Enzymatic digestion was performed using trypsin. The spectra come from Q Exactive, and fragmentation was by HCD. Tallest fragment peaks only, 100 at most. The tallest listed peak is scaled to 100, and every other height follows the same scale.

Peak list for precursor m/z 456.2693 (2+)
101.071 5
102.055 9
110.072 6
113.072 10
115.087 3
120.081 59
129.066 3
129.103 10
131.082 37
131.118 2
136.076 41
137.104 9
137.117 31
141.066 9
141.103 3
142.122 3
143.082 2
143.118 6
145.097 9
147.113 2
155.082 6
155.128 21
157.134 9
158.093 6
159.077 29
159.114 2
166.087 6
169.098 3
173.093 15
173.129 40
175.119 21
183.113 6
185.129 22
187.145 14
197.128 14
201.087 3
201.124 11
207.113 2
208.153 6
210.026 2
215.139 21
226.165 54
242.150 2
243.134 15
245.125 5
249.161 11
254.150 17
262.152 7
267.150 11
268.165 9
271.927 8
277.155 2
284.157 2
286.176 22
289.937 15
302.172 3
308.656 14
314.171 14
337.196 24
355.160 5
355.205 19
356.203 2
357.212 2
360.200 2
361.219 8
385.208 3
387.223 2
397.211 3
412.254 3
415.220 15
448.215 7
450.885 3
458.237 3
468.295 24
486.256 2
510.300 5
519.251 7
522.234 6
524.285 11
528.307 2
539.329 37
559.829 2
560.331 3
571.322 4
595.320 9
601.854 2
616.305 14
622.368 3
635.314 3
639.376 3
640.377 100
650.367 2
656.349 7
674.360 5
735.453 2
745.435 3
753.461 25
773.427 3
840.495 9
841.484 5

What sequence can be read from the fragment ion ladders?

The neutral mass is 910.524 Da for the 2+ precursor at m/z 456.2693.

y ions in order from the C-terminus, measured from water plus a proton (19.018):
y1 155.128: +136.110 = K(+8.01)
y2 226.165: +71.037 = A
y3 355.205: +129.040 = E
y4 468.295: +113.090 = L/I
y5 539.329: +71.034 = A
y6 640.377: +101.048 = T
y7 753.461: +113.084 = L/I
y8 840.495: +87.034 = S
Last y ion to whole peptide (MH+): 71.04 = A

The spectrum is assigned to ASITALEAK[Label:13C(6)15N(2)], calculated mass 910.521 Da. The steps do not tell L from I, so the letters chosen there are not shown by the ladders.

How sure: 0.99
Assigned peaks: 102.055 is imm E | 131.082 is a2 | 137.117 is y1-18 | 141.066 is b2-18 | 155.128 is y1 | 159.077 is b2 | 208.153 is y2-18 | 226.165 is y2 | 254.150 is b3-18 | 268.165 is int(ITA-18) | 286.176 is int(ITA) | 302.172 is int(SIT) | 314.171 is int(ALE) | 337.196 is y3-18 | 355.205 is y3 | 385.208 is int(ALEA) | 415.220 is int(TALE) | 468.295 is y4 | 539.329 is y5 | 622.368 is y6-18 | 640.377 is y6 | 735.453 is y7-18 | 753.461 is y7 | 840.495 is y8